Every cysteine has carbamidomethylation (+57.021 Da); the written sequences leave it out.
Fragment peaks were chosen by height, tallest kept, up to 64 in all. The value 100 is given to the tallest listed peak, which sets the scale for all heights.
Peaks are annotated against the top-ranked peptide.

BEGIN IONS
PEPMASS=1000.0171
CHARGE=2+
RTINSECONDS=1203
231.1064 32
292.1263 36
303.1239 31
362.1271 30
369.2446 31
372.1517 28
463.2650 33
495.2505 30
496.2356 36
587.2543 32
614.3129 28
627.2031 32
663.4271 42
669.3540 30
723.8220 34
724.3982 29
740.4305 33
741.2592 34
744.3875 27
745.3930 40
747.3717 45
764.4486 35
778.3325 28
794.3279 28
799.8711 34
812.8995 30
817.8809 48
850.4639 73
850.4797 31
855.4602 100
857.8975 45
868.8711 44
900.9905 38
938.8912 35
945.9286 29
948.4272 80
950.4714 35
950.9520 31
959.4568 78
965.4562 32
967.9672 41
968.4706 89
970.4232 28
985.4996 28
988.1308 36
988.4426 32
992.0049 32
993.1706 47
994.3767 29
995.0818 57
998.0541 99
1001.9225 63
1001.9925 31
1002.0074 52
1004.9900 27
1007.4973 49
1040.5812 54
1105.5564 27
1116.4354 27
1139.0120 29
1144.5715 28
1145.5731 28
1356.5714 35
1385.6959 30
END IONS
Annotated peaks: 959.4568 = y8, 1144.5715 = y10 +GK, 303.1239 = b3 +SNT, 740.4305 = b7, 855.4602 = b8 +D, 1040.5812 = b10 +GK, 1385.6959 = b13 +DVM, 495.2505 = b5-18, 496.2356 = b5-17, 1145.5731 = y10 isotope
Candidate: SNTPIKVDGKDVMPEVNR
Match confidence: high
Mass error: -0.4 ppm
Share of listed intensity explained: 18%
Bond coverage: 5 of 17
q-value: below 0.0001
Residues the ladder does not order: S1-T3, P4-V7, G9-K10, D11-M13, P14-R18

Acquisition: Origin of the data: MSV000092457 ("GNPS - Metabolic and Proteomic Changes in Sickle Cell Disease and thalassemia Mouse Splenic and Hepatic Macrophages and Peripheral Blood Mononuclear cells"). The sample was taken from Mus musculus. Conditions of this sample: material: spleen macrophages; health: beta-thalassemia; genotype: Hbbth3/+ (heterozygous beta1/beta2 globin deletion). The sample was digested using trypsin. The instrument was timsTOF Pro 2.